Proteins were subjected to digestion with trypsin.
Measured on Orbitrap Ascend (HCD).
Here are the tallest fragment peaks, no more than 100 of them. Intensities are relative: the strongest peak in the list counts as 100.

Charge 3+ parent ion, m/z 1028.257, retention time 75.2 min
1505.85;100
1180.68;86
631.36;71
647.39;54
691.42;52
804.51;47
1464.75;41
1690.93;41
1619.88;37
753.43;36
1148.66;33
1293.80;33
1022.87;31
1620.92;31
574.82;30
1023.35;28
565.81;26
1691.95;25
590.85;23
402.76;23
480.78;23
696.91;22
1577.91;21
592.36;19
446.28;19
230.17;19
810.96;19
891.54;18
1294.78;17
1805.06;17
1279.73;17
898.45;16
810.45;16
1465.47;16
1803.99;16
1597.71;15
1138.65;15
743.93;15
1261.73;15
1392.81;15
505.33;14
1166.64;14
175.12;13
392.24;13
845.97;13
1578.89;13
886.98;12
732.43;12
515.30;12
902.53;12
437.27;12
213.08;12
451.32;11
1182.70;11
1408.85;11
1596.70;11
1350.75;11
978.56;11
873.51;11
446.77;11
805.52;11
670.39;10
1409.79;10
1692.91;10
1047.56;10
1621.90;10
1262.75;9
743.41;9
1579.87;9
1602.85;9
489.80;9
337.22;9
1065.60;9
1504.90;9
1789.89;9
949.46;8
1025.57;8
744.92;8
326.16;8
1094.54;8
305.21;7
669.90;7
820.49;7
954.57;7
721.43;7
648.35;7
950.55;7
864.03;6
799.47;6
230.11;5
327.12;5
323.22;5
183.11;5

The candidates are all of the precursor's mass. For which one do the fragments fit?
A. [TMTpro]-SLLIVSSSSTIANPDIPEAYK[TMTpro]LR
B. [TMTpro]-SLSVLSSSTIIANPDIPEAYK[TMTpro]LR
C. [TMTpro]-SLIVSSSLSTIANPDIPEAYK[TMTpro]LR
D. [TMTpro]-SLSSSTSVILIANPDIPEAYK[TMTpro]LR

Final answer: B, [TMTpro]-SLSVLSSSTIIANPDIPEAYK[TMTpro]LR.

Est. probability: 99%
Peak labels:
- y1, 175.12
- PD internal, 213.08
- whole tag, 305.21
- NPD internal, 327.12
- b1, 392.24
- b2, 505.33
- y7^2, 590.85
- b3, 592.36
- y8^2, 647.39
- b4, 691.42
- y10-NH3^2, 744.92
- y10^2, 753.43
- b5, 804.51
- y11^2, 810.45
- y11^2 iso1, 810.96
- y12^2, 845.97
- b6, 891.54
- y13^2, 902.53
- y14-NH3^2, 950.55
- b7, 978.56
- b8, 1065.60
- a9, 1138.65
- b9-H2O, 1148.66
- b9, 1166.64
- y7, 1180.68
- b10-H2O, 1261.73
- b10, 1279.73
- y8, 1293.80
- b11, 1392.81
- y10, 1505.85
- b13, 1577.91
- y11-NH3, 1602.85
- y11, 1619.88
- y12, 1690.93
- y13, 1803.99